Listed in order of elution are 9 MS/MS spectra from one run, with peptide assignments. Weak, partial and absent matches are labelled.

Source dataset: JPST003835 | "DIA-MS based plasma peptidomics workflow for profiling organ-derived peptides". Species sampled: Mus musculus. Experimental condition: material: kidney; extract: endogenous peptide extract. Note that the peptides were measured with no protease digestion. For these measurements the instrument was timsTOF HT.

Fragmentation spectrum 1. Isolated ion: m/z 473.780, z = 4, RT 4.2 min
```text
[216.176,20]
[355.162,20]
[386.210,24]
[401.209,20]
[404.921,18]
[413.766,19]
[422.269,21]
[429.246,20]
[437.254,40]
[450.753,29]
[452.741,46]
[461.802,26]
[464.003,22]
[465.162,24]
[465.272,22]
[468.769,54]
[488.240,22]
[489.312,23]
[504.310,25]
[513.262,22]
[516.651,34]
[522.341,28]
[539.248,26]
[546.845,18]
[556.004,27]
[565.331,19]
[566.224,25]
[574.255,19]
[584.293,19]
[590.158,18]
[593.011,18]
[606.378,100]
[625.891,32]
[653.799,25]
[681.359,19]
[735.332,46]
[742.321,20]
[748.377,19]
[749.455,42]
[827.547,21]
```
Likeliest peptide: PEPAKSAPAPKKGSKKAVT
Confidence in the match: 60%
Alternatives: none found
Peak identities: {"y_10++": 522.341, "y_12++": 606.378, "y_15++": 749.455, "y_17+++": 556.004, "b_7": 681.359}

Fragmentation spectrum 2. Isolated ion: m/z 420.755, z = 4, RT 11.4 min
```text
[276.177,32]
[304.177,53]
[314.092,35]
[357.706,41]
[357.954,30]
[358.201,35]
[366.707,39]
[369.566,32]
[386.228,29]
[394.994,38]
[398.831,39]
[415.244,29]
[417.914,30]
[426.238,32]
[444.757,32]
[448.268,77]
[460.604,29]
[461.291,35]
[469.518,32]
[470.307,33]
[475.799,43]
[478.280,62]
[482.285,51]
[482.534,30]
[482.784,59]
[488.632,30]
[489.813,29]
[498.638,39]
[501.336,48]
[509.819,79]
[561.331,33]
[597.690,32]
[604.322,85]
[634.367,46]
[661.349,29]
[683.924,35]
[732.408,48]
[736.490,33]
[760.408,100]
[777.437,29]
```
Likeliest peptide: RFKGDGVKYKAKLIG
Confidence in the match: 90%
Alternatives: none found
Intensity explained: 24% | Protein match: Disabled homolog 2 (Dab2, P98078) | Taxon: Mus musculus
Peak identities: {"y_5": 501.336, "b_2": 304.177, "b_5": 604.322, "b_6": 661.349, "b_7": 760.408, "b_8++": 444.757, "b_3-NH3": 415.244, "a_2": 276.177}

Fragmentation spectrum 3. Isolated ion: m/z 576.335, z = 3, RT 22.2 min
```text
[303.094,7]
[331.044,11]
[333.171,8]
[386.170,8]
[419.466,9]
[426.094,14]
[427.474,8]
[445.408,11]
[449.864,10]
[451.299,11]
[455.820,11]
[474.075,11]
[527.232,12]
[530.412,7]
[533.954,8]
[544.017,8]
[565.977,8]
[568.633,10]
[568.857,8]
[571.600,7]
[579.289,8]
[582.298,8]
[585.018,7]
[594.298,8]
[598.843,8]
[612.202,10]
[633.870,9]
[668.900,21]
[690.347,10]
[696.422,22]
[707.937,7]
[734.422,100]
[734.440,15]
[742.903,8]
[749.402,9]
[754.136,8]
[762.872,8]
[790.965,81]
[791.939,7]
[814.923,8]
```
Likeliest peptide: SLAIRKKIEPEAMLQ
Confidence in the match: 90%
Alternatives: none found
Intensity explained: 40% | Protein match: Band 4.1-like protein 1 (Epb41l1, Q9Z2H5) | Taxon: Mus musculus
Peak identities: {"b_8++": 455.820, "b_10++": 568.857, "b_12++": 668.900, "b_13++": 734.422, "b_14++": 790.965}

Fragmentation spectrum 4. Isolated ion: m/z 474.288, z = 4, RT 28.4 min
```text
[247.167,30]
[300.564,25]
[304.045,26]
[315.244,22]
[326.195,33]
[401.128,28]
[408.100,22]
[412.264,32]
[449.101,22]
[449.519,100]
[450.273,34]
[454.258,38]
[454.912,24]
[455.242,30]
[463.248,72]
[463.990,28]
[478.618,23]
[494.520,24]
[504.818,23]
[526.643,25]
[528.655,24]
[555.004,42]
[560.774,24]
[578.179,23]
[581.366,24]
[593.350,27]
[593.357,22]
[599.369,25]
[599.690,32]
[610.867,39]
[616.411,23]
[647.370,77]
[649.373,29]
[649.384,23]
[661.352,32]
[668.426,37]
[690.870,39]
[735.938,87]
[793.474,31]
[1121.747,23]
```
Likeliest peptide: VPNILARAGNLKAITAGSK
Confidence in the match: 60%
Alternatives: none found
Peak identities: {"y_5": 463.248, "y_7": 647.370, "y_15++": 735.938, "y_16+++": 528.655, "y_18++++": 449.519, "b_16-H2O++": 793.474, "LARA internal": 412.264}

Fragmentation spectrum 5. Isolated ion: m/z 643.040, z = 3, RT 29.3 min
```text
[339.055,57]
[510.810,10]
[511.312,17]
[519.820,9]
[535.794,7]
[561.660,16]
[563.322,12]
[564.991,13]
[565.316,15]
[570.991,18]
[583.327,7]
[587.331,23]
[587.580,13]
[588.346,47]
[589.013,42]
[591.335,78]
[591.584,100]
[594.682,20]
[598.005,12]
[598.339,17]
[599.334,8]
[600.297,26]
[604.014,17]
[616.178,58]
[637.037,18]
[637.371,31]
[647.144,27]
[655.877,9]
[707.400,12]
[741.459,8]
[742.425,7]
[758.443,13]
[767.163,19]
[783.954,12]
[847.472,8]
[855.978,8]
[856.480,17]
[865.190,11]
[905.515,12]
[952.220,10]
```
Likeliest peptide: QTAKKLAPSLMDAKNLVV
Confidence in the match: 90%
Alternatives: none found
Intensity explained: 16% | Protein match: Glycine N-acyltransferase-like protein Keg1 (Keg1, Q9DCY0) | Taxon: Mus musculus
Peak identities: {"y_7": 758.443, "b_7": 741.459, "b_10++": 519.820, "b_14++": 742.425, "b_16++": 855.978, "b_17++": 905.515, "b_10-H2O++": 510.810, "b_10-NH3++": 511.312, "b_16-NH3++": 847.472, "precursor-H2O+++": 637.037, "precursor-NH3+++": 637.371}

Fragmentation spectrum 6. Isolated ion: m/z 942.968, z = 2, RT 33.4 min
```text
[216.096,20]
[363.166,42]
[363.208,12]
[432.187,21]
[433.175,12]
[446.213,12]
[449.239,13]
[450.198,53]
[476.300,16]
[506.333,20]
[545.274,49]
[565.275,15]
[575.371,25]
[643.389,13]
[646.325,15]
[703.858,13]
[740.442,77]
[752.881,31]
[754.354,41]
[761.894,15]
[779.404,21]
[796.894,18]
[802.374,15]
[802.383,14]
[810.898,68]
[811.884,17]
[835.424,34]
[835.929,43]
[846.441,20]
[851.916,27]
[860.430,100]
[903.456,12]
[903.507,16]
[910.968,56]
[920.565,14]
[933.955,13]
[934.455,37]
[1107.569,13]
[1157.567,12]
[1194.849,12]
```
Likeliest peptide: SQFSLTNGM[+15.9949]YPHKLVF
Confidence in the match: 99%
Alternatives: none found
Intensity explained: 80% | Protein match: Large ribosomal subunit protein eL6 (Rpl6, P47911) | Taxon: Mus musculus
Peak identities: {"y_4": 506.333, "y_5": 643.389, "y_6": 740.442, "y_7": 903.507, "y_9": 1107.569, "y_13++": 761.894, "y_14++": 835.424, "b_2": 216.096, "b_3": 363.166, "b_4": 450.198, "b_13++": 754.354, "b_14++": 810.898, "b_15++": 860.430, "y_13-H2O++": 752.881, "b_4-H2O": 432.187, "b_4-NH3": 433.175, "b_5-H2O": 545.274, "b_6-H2O": 646.325, "b_14-NH3++": 802.383, "b_15-NH3++": 851.916, "precursor-CH4SO++": 910.968, "precursor-H2O++": 933.955, "precursor-NH3++": 934.455, "FSLT internal": 449.239, "PHKL internal": 476.300, "y_14++ iso1": 835.929}

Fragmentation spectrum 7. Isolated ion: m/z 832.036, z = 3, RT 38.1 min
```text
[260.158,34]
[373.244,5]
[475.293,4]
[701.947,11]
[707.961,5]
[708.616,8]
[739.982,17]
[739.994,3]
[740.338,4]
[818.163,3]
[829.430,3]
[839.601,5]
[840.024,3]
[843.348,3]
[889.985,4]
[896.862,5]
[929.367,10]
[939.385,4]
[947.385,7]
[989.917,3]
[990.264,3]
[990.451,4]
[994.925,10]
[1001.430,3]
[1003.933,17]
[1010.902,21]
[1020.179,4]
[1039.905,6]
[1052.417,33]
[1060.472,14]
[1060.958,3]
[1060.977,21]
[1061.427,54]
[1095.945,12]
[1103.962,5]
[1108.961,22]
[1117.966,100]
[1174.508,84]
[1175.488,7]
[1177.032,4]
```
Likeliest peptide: [+42.0106]-ADPRQEFDTMEDHAGDYTLLQ
Confidence in the match: 90%
Alternatives: none found
Intensity explained: 65% | Protein match: Microtubule-associated protein tau (Mapt, P10637) | Taxon: Mus musculus
Peak identities: {"y_2": 260.158, "y_3": 373.244, "b_8": 1001.430, "b_14++": 843.348, "b_16++": 929.367, "b_17++": 1010.902, "b_18++": 1061.427, "b_19++": 1117.966, "b_20++": 1174.508, "b_18-H2O++": 1052.417, "b_19-H2O++": 1108.961}

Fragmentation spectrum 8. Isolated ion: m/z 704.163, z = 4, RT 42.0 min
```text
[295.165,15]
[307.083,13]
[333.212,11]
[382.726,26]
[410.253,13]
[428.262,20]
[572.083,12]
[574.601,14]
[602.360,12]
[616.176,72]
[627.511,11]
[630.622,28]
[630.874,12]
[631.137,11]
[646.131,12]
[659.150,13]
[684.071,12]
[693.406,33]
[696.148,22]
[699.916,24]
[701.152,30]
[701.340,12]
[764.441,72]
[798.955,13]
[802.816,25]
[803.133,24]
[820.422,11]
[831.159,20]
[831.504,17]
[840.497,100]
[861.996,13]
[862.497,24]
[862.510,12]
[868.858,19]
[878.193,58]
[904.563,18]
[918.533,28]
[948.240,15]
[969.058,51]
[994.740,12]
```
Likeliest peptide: ASRLPPAALTLKQFMRRQQVLLLY
Confidence in the match: 90%
Alternatives: none found
Intensity explained: 49% | Protein match: LYR motif-containing protein 2 (Lyrm2, Q8R033) | Taxon: Mus musculus
Peak identities: {"y_2": 295.165, "y_13++": 861.996, "y_14++": 918.533, "y_15++": 969.058, "y_16+++": 684.071, "b_4": 428.262, "b_7": 693.406, "b_8": 764.441, "b_8++": 382.726, "b_22+++": 840.497, "b_23+++": 878.193, "b_4-H2O": 410.253, "y_13++ iso1": 862.497}

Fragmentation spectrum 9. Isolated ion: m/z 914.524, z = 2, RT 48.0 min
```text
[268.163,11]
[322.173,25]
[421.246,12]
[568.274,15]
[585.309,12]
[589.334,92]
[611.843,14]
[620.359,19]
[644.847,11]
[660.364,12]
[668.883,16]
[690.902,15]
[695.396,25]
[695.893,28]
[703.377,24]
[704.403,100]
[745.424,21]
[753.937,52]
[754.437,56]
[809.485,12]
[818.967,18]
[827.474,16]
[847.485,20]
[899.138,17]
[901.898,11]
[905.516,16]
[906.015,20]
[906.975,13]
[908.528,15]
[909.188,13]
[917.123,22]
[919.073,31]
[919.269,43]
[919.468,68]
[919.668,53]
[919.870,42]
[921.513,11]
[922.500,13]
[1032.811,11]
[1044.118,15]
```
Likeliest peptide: QAANSLLKLSVNPAVFGV
Confidence in the match: 90%
Alternatives: none found
Intensity explained: 57% | Protein match: von Willebrand factor A domain-containing protein 5A (Vwa5a, Q99KC8) | Taxon: Mus musculus
Peak identities: {"y_3": 322.173, "y_4": 421.246, "y_6": 589.334, "y_7": 703.377, "b_6": 585.309, "b_12++": 620.359, "b_13++": 668.883, "b_14++": 704.403, "b_15++": 753.937, "b_16++": 827.474, "b_6-NH3": 568.274, "b_12-NH3++": 611.843, "b_13-NH3++": 660.364, "b_14-H2O++": 695.396, "b_14-NH3++": 695.893, "b_15-NH3++": 745.424, "b_16-NH3++": 818.967, "precursor-H2O++": 905.516, "precursor-NH3++": 906.015, "b_15++ iso1": 754.437}